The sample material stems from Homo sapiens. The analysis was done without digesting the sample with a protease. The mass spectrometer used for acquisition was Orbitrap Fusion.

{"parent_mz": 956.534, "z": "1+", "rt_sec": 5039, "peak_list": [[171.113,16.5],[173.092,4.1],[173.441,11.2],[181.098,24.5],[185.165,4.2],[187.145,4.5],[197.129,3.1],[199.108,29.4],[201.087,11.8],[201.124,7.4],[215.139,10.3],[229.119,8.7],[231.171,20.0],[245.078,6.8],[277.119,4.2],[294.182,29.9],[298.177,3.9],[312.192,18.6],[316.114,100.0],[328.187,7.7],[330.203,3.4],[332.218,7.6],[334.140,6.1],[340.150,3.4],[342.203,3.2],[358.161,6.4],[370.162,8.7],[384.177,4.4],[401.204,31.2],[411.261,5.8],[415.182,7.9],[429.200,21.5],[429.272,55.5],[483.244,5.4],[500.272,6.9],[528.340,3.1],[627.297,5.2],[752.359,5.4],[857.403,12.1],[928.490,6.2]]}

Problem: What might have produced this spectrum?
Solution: AEDLVPTLV (confidence 99%)

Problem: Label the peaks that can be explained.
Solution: internal-PT-CO = 171.113, a2 = 173.092, internal-PT-H2O = 181.098, internal-TL-CO = 187.145, internal-VP = 197.129, internal-PT = 199.108, b2 = 201.087, internal-DL-CO = 201.124, internal-TL = 215.139, internal-DL = 229.119, y2 = 231.171, internal-ED = 245.078, internal-PTL-H2O = 294.182, internal-VPT = 298.177, internal-PTL = 312.192, b3 = 316.114, internal-DLV = 328.187, y3 = 332.218, internal-EDL-H2O = 340.150, internal-EDL = 358.161, a4 = 401.204, y4-H2O = 411.261, b4 = 429.200, y4 = 429.272, y5 = 528.340